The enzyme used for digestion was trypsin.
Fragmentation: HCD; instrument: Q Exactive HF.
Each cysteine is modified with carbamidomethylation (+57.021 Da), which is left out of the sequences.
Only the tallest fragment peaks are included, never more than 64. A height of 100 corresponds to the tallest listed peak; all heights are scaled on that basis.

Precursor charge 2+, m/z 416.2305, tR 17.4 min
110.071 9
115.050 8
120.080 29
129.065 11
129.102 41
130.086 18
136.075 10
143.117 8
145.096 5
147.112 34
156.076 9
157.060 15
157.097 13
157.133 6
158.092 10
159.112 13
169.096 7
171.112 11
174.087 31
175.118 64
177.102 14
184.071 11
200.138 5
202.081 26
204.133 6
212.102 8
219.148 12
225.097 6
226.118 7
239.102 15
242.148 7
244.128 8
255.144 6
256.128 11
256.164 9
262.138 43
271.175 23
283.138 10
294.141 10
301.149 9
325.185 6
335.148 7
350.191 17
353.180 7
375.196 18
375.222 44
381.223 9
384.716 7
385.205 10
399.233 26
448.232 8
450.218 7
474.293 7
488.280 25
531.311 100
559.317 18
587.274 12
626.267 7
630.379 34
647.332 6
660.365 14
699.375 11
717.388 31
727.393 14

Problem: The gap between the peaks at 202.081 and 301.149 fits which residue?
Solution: With a residue mass of 99.068, valine (V) matches the gap of 99.068.

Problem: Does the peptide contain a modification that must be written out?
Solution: No.

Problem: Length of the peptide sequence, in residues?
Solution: A total of 8 residues.

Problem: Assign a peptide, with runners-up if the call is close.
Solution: NSVGVLDK (very strong, 99%)

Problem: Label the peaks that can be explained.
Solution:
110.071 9 n/a
115.050 8 n/a
120.080 29 n/a
129.065 11 n/a
129.102 41 y1-H2O
130.086 18 y1-NH3
136.075 10 n/a
143.117 8 n/a
145.096 5 n/a
147.112 34 y1
156.076 9 n/a
157.060 15 n/a
157.097 13 n/a
157.133 6 n/a
158.092 10 n/a
159.112 13 n/a
169.096 7 n/a
171.112 11 n/a
174.087 31 a2
175.118 64 n/a
177.102 14 n/a
184.071 11 b2-H2O
200.138 5 n/a
202.081 26 b2
204.133 6 n/a
212.102 8 n/a
219.148 12 n/a
225.097 6 n/a
226.118 7 n/a
239.102 15 n/a
242.148 7 n/a
244.128 8 y2-H2O
255.144 6 n/a
256.128 11 n/a
256.164 9 internal-VGV
262.138 43 y2
271.175 23 n/a
283.138 10 b3-H2O
294.141 10 n/a
301.149 9 b3
325.185 6 n/a
335.148 7 n/a
350.191 17 n/a
353.180 7 n/a
375.196 18 n/a
375.222 44 y3
381.223 9 n/a
384.716 7 n/a
385.205 10 internal-GVLD
399.233 26 n/a
448.232 8 n/a
450.218 7 n/a
474.293 7 y4
488.280 25 n/a
531.311 100 y5
559.317 18 n/a
587.274 12 n/a
626.267 7 n/a
630.379 34 y6
647.332 6 n/a
660.365 14 n/a
699.375 11 n/a
717.388 31 n/a
727.393 14 n/a

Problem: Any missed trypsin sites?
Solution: Zero missed sites.

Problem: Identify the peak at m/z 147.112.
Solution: The m/z 147.112 peak is y1, meaning the last residue (K), charge 1+.

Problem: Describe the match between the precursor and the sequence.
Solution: We calculate m/z 416.2322, so the error is -4.0 ppm.

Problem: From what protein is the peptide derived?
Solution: Uncharacterized protein LOC116306312 (LOC116306312, A0A6P8J3P4, Actinia tenebrosa), residues 529 to 536 (shared; other genes: 1).